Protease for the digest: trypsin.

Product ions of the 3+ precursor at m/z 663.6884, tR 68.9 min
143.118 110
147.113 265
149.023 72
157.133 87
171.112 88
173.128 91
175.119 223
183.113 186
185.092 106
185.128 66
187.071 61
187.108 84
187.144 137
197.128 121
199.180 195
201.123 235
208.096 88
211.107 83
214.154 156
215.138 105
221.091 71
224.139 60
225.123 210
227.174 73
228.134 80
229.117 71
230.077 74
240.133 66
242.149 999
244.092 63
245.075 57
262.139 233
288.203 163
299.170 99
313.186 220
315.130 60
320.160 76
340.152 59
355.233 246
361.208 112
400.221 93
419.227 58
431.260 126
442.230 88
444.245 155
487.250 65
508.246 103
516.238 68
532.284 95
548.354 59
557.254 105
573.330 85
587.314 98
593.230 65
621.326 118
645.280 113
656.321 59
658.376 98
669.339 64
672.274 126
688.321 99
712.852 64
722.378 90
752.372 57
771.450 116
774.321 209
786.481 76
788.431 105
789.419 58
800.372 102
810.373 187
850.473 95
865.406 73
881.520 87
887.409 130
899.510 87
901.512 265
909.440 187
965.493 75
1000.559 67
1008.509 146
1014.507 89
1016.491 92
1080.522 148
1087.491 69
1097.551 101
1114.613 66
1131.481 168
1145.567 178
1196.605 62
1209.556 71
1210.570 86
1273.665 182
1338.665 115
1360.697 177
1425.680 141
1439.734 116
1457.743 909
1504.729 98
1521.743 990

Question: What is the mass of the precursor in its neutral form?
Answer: (m/z − 1.00728) × 3 = 1988.043 Da.

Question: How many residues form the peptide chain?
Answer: 17 amino acid residues.

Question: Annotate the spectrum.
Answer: 147.113 (y1), 214.154 (a2), 224.139 (b2-H2O), 225.123 (b2-NH3), 242.149 (b2), 262.139 (y2), 313.186 (int(PSK)), 355.233 (b3), 361.208 (y3), 442.230 (int(PSKE)), 444.245 (y4-CH4SO), 508.246 (y4), 557.254 (int(PSKED)), 621.326 (y5), 658.376 (y6-CH4SO), 669.339 (y11^2), 712.852 (y12^2), 722.378 (y6), 752.372 (y13-H2O^2), 850.473 (y7), 965.493 (y8), 1080.522 (y9), 1145.567 (y10-CH4SO), 1209.556 (y10), 1210.570 (y10 M+1), 1273.665 (y11-CH4SO), 1360.697 (y12-CH4SO), 1457.743 (y13-CH4SO), 1504.729 (y13-NH3), 1521.743 (y13)

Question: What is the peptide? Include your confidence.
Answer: IQIIPSKEDDKTIM[+15.9949]VDK
Certainty: almost certain

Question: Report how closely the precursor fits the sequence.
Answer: Computed m/z 663.6906, giving -3.3 ppm error.

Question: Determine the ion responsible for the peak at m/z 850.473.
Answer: The identity of the m/z 850.473 peak is y7: the last 7 residues (KTIMVDK), charge 1+.

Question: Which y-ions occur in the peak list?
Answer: y1, y2, y3, y4, y5, y6, y7, y8, y9, y10, y11, y12 and y13.

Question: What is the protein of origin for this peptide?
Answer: 200-kDa GPI-anchored surface glycoprotein (A0A3Q0KCT5), residues 328 to 344; number of other genes with the same peptide: 1.